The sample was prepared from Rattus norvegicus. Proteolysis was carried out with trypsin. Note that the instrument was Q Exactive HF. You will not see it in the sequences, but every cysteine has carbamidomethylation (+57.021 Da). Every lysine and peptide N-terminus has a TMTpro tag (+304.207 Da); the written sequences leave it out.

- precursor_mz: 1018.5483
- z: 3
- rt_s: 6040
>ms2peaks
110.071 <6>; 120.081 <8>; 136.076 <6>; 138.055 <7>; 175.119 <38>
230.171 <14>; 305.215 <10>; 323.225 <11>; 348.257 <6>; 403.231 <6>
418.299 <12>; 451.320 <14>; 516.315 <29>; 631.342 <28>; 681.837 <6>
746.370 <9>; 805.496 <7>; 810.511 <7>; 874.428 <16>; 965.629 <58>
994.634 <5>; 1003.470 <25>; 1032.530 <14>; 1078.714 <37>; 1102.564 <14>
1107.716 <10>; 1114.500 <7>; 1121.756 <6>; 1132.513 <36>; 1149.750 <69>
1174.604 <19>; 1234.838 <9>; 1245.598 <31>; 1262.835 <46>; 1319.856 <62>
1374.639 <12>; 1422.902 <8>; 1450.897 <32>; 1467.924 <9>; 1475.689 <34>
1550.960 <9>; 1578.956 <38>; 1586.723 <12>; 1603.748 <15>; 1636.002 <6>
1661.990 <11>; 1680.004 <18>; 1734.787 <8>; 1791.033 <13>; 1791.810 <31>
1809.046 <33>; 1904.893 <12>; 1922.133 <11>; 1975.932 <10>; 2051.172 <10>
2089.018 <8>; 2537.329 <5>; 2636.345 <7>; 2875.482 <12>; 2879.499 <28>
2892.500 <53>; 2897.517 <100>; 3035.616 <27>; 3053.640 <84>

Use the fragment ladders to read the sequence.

Precursor neutral mass is 3052.623 Da (m/z 1018.5483, charge state 3+).

The y series goes from the C-terminus, and its starting value is water plus a proton (19.018):
y1 175.119: +156.101 = R
y3 403.231: +228.112 = a gap, perhaps D + L/I, or E + V, or M + P
y4 516.315: +113.084 = L/I
y5 631.342: +115.027 = D
y6 746.370: +115.028 = D
y7 874.428: +128.058 = Q
y8 1003.470: +129.042 = E
y9 1132.513: +129.043 = E
y10 1245.598: +113.085 = L/I
y11 1374.639: +129.041 = E
y12 1475.689: +101.050 = T
y13 1603.748: +128.059 = Q
y14 1734.787: +131.039 = M
y15 1791.810: +57.023 = G
y16 1904.893: +113.083 = L/I
y17 1975.932: +71.039 = A
y18 2089.018: +113.086 = L/I
y20 2636.345: +547.327 = a gap, perhaps D + K(+304.21)
Difference between MH+ and the last y ion: 417.29 = L/I with the terminal +304.21

b series read N-terminus first; origin at a proton (1.007):
b1 418.299: +417.292 = L/I with the terminal +304.21
b3 965.629: +547.330 = a gap, perhaps D + K(+304.21)
b4 1078.714: +113.085 = L/I
b5 1149.750: +71.036 = A
b6 1262.835: +113.085 = L/I
b7 1319.856: +57.021 = G
b8 1450.897: +131.041 = M
b9 1578.956: +128.059 = Q
b10 1680.004: +101.048 = T
b11 1809.046: +129.042 = E
b12 1922.133: +113.087 = L/I
b13 2051.172: +129.039 = E

So far the sequence reads L<gap 547.330>LALGMQTELEEQDDL<gap 228.112>R, with masses in place of the unread parts. L is written for L/I.

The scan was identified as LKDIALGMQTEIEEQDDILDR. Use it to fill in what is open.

K(+304.21)D accounts for the 547.330 gap (calc. 547.329).
LD accounts for the 228.112 gap (calc. 228.111).
Calculated mass 3052.625 Da; observed 3052.623 Da.

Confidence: 0.99
Matched peaks:
mz,ion
175.119,y1
305.215,cleaved tag
403.231,y3
418.299,b1
516.315,y4
631.342,y5
746.370,y6
874.428,y7
965.629,b3
1003.470,y8
1078.714,b4
1114.500,y9-18
1121.756,a5
1132.513,y9
1149.750,b5
1234.838,a6
1245.598,y10
1262.835,b6
1319.856,b7
1374.639,y11
1422.902,a8
1450.897,b8
1475.689,y12
1550.960,a9
1578.956,b9
1586.723,y13-17
1603.748,y13
1661.990,b10-18
1680.004,b10
1734.787,y14
1791.033,b11-18
1791.810,y15
1809.046,b11
1904.893,y16
1922.133,b12
1975.932,y17
2051.172,b13
2089.018,y18
2636.345,y20
3053.640,precursor